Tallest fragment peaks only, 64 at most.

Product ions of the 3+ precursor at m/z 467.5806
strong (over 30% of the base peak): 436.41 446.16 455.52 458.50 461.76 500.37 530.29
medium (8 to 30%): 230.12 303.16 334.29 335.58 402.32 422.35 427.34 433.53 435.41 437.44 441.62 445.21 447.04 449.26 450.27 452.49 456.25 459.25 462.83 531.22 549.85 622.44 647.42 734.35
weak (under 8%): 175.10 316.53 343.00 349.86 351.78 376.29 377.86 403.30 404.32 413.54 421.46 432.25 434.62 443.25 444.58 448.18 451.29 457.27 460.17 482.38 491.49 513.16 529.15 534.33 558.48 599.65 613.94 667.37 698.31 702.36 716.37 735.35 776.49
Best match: (+229.16)-LC(+57.02)SGSHQVQR (confident, 99%)
Mods: a TMT 6/10/11-plex tag on the N-terminus and carbamidomethylation on C2; Elemental formula: C54[13C]4H98N19[15N]O18S; Precursor mass error: +0.5 ppm; Intensity explained: 42%; Cleavages seen: 6 of 9; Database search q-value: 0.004; Organism: Homo sapiens; Stretches of unproven order: L1-G4
Annotated peaks: 175.10 y1; 303.16 y2; 334.29 y5^2; 377.86 y6^2; 402.32 y3; 403.30 y3 13C; 427.34 b6-H2O^2; 436.41 b6^2; 461.76 parent-H2O^3; 500.37 b7^2; 530.29 y4; 531.22 y4 13C; 549.85 b8^2; 613.94 b9^2; 647.42 b4; 667.37 y5; 734.35 b5; 735.35 b5 13C

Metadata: The specimen is from Homo sapiens. The peptides result from digestion with trypsin. The peptide ions were fragmented by CID; the mass spectrometer was Orbitrap Fusion. MS2 resolution: low (0.5 m/z tolerance).